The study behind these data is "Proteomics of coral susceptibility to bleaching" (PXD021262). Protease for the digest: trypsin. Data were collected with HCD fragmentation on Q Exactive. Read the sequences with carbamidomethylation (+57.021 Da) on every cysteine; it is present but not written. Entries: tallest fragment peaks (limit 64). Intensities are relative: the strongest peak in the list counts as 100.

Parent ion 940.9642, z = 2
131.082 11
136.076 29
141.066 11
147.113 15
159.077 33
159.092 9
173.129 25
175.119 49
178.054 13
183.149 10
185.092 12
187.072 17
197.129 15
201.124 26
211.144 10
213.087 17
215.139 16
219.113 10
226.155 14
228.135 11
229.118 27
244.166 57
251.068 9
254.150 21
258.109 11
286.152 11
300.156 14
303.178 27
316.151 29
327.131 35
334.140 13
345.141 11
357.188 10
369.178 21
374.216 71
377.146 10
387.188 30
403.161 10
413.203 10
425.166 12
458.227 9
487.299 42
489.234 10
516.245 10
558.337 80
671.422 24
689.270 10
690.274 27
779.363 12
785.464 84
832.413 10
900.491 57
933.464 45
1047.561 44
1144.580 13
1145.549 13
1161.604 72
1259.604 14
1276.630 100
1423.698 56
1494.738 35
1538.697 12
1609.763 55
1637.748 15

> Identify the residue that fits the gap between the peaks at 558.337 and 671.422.
Peak-to-peak difference 113.085; matches leucine or isoleucine (L/I), residue mass 113.084.

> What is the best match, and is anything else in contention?
  ASIDAFDNFDNIALAQR 99%

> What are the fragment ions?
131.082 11 a2
136.076 29 ?
141.066 11 b2-H2O
147.113 15 ?
159.077 33 b2
159.092 9 ?
173.129 25 internal-SI-CO
175.119 49 y1
178.054 13 ?
183.149 10 ?
185.092 12 ?
187.072 17 internal-DA
197.129 15 ?
201.124 26 internal-SI
211.144 10 ?
213.087 17 ?
215.139 16 ?
219.113 10 internal-AF
226.155 14 ?
228.135 11 internal-NI
229.118 27 internal-ID
244.166 57 a3
251.068 9 ?
254.150 21 b3-H2O
258.109 11 ?
286.152 11 y2-NH3
300.156 14 internal-IDA
303.178 27 y2
316.151 29 internal-SID
327.131 35 ?
334.140 13 internal-DAF
345.141 11 ?
357.188 10 y3-NH3
369.178 21 b4-H2O
374.216 71 y3
377.146 10 internal-FDN
387.188 30 b4
403.161 10 ?
413.203 10 ?
425.166 12 ?
458.227 9 b5
487.299 42 y4
489.234 10 ?
516.245 10 ?
558.337 80 y5
671.422 24 y6
689.270 10 ?
690.274 27 ?
779.363 12 ?
785.464 84 y7
832.413 10 ?
900.491 57 y8
933.464 45 ?
1047.561 44 y9
1144.580 13 y10-NH3
1145.549 13 ?
1161.604 72 y10
1259.604 14 y11-NH3
1276.630 100 y11
1423.698 56 y12
1494.738 35 y13
1538.697 12 ?
1609.763 55 y14
1637.748 15 ?

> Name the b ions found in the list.
b2, b4 and b5.

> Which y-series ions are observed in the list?
y1, y2, y3, y4, y5, y6, y7, y8, y9, y10, y11, y12, y13 and y14.

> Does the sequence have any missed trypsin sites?
No.

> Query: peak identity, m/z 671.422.
m/z 671.422 is identified as y6, representing the last 6 residues (IALAQR), charge 1+.